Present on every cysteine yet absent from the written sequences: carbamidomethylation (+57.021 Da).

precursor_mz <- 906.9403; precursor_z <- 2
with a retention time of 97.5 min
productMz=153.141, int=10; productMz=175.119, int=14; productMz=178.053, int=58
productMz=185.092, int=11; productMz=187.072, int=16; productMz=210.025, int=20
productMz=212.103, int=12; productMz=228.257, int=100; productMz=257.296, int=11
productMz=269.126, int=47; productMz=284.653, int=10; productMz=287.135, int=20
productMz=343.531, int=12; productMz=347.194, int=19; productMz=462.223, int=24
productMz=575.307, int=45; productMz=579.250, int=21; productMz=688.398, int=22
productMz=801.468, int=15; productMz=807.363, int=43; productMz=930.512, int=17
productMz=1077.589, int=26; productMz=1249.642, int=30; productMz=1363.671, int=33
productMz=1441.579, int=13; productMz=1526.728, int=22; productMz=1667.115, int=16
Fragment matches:
187.072  int DA
269.126  b3-H2O
287.135  b3
347.194  y3
462.223  y4
575.307  y5
688.398  y6
801.468  y7
930.512  y8
1077.589  y9
1249.642  y11
1363.671  y12
1526.728  y13
Proposed sequence: GTQYNGDFELLLDAEK (firm, 99%)
PTMs: none; Elemental formula: C80H121N19O29; Calculated mass: 1811.8578 Da; Intensity explained: 49%; Cleavages seen: 10 of 15; Observed mass: 1811.866 Da; Termini: one end was not made by the enzyme; Stretches of unproven order: G1-Q3, G6-D7, A14-K16

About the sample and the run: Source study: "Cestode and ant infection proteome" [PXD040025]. Organism of origin: Temnothorax nylanderi. Protein cleavage by trypsin. Which instrument and fragmentation? Q Exactive HF and HCD.